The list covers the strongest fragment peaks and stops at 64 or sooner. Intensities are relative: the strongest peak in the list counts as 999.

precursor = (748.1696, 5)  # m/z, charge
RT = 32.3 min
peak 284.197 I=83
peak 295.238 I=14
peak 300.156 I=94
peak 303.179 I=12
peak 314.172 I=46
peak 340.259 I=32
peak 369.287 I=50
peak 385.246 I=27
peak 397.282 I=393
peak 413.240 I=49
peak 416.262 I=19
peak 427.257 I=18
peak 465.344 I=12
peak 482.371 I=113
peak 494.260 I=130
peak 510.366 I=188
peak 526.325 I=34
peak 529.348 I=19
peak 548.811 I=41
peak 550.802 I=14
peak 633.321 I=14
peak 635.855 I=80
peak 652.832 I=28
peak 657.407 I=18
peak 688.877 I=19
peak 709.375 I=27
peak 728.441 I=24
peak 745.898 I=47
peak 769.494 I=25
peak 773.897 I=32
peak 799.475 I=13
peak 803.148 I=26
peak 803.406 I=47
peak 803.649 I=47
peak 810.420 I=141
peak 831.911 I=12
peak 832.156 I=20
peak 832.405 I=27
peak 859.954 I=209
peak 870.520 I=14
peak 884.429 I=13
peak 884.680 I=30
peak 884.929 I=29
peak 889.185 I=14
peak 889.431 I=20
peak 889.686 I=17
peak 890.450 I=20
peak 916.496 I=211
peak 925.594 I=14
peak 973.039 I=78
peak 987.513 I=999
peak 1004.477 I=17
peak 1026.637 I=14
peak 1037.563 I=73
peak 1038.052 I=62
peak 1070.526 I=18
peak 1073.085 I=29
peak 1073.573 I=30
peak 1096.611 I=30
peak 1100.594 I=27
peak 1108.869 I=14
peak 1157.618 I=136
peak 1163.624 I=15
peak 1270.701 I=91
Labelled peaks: 303.179 (y2), 416.262 (y3), 529.348 (y4), 657.407 (y5), 728.441 (y6), 799.475 (y7), 870.520 (y8), 1096.611 (y10), 548.811 (y10²⁺), 652.832 (y12²⁺), 709.375 (y13²⁺), 773.897 (y14²⁺), 1070.526 (y29³⁺), 1108.869 (y30³⁺), 314.172 (b3), 413.240 (b4), 385.246 (a4)
Candidate sequences:
* AIEVDPTEAEAHRDAALC(cam)QLELGEPEAAAQLLQR with a sodium ion in place of a proton (+21.982 Da) (unlocalised) [tentative, 40%]
* anything else [tentative, 60%]

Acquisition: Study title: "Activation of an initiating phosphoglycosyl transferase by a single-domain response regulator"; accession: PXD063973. The material is from Myxococcus xanthus DK 1622. The sample: strain: DK1622 background; material: cells. The peptides result from digestion with trypsin. Tandem mass spectra were obtained on Orbitrap Exploris 480 by means of HCD fragmentation.